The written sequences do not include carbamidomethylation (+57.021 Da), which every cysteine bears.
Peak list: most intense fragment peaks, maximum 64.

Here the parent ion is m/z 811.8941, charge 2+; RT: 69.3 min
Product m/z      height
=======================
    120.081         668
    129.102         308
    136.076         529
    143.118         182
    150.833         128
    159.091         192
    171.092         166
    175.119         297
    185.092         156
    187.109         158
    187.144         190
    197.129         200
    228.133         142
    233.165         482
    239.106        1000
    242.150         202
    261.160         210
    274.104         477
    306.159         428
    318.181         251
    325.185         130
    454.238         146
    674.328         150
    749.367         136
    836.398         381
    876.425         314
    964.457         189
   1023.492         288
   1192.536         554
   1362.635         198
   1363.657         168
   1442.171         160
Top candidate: FLGINNQSNLTDMR - probable
Calculated monoisotopic mass: 1621.7882 Da
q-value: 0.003
Organism: Homo sapiens
Observed mass: 1621.774 Da
Order taken from the database: F1-L2, N9-D12
Peak identities: 120.081 Imm-F, 1192.536 y10, 233.165 a2, 306.159 y2, 836.398 y7, 175.119 y1, 318.181 b3, 261.160 b2, 1362.635 y12, 964.457 y8, 228.133 int(IN), 749.367 y6

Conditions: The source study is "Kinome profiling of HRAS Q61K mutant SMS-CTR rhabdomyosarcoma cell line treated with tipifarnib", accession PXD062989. Origin (species): Homo sapiens. Experimental condition: strain: SMS-CTR; material: rhabdomyosarcoma cell line; genotype: HRAS Q61K mutant; extract: multiplexed kinase inhibitor bead enrichment. Enzymatic digestion was performed using trypsin. Precursors were fragmented using HCD; instrument: Q Exactive HF.